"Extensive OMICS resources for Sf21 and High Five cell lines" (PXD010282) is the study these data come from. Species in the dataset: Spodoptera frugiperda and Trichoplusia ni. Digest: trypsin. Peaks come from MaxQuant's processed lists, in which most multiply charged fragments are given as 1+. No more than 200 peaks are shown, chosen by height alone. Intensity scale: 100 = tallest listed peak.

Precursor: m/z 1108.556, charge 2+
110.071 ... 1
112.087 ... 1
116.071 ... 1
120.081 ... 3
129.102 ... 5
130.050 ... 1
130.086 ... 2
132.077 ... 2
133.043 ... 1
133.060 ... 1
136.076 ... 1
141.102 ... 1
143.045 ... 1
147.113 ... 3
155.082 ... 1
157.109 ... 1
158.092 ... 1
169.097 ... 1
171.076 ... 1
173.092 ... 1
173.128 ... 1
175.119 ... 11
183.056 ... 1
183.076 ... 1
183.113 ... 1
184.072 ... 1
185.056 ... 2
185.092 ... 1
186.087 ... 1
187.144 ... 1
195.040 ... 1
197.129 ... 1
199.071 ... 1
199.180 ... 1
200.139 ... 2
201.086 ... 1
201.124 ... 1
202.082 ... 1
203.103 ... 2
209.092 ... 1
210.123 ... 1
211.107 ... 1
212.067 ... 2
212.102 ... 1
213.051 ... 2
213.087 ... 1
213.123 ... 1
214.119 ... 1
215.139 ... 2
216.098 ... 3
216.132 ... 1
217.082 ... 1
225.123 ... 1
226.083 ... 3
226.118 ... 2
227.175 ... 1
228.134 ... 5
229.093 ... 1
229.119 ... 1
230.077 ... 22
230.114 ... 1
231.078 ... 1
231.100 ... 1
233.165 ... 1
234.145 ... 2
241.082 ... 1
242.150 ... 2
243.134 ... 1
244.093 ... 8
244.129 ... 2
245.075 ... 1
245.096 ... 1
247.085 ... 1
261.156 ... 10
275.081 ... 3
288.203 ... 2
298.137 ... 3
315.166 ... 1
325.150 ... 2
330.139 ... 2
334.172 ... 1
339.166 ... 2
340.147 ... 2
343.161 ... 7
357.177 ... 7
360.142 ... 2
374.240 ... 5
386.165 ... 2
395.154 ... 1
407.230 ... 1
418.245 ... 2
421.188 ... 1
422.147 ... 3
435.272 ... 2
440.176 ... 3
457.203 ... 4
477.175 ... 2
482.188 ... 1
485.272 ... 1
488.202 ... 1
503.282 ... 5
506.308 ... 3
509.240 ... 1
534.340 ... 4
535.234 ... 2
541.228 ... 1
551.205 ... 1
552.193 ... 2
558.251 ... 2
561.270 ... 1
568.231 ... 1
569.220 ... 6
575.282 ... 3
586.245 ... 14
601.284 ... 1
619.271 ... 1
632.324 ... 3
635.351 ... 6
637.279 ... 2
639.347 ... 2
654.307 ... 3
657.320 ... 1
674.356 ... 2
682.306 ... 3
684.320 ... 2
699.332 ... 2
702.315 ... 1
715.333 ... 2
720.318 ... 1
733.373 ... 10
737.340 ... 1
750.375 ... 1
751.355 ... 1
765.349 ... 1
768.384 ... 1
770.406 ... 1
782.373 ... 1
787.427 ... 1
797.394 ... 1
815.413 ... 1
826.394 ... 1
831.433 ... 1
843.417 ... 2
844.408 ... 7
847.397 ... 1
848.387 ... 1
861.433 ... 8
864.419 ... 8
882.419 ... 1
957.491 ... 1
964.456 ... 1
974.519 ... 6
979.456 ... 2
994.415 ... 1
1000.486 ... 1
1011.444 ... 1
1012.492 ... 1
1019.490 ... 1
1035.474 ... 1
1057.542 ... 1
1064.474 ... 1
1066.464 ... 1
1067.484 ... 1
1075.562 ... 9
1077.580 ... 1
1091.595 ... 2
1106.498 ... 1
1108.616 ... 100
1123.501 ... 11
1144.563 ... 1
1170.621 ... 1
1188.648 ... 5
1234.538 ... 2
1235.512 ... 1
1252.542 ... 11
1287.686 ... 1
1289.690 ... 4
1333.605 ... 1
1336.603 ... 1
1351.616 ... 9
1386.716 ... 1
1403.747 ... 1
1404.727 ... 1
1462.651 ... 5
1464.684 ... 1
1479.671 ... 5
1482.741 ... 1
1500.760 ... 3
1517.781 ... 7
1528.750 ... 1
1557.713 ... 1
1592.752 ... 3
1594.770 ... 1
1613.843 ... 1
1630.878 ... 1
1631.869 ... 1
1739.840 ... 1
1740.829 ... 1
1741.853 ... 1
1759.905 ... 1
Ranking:
1) DNLNEINNTLTIQTEELNK	99%
Calculated mass: 2215.0968 Da
Share of listed intensity explained: 42%
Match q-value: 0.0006
Protein match: Golgin subfamily A member 4 (LOC118262310, A0A9R0EEZ8)
Location: 957-975
Peak assignments:
147.11 → y1
261.16 → y2
374.24 → y3
503.28 → y4
632.32 → y5
733.37 → y6
861.43 → y7
974.52 → y8
1075.56 → y9
1188.65 → y10
1289.69 → y11
1403.75 → y12
1517.78 → y13
1630.88 → y14
1759.91 → y15
230.08 → b2
343.16 → b3
457.20 → b4
586.25 → b5
699.33 → b6
129.10 → y1-H2O
130.09 → y1-NH3
244.13 → y2-NH3
485.27 → y4-H2O
843.42 → y7-H2O
844.41 → y7-NH3
957.49 → y8-NH3
1386.72 → y12-NH3
1500.76 → y13-NH3
1613.84 → y14-NH3
212.07 → b2-H2O
213.05 → b2-NH3
325.15 → b3-H2O
440.18 → b4-NH3
568.23 → b5-H2O
569.22 → b5-NH3
682.31 → b6-NH3
1011.44 → b9-NH3
202.08 → a2
315.17 → a3
558.25 → a5
187.14 → internal TL-CO
197.13 → internal TL-H2O
200.14 → internal NL-CO
203.10 → internal TE-CO
212.10 → internal QT-H2O
213.09 → internal TE-H2O
215.14 → internal TL
216.10 → internal NT
225.12 → internal EI-H2O
226.08 → internal NE-H2O
228.13 → internal NL
229.09 → internal NN
230.11 → internal QT
231.10 → internal TE
242.15 → internal IQ
243.13 → internal EI
244.09 → internal NE
330.14 → internal NNT
339.17 → internal LNE-H2O
357.18 → internal LNE
360.14 → internal TEE
488.20 → internal QTEE
231.08 → b2 isotope
245.10 → internal NE isotope
1631.87 → y14 isotope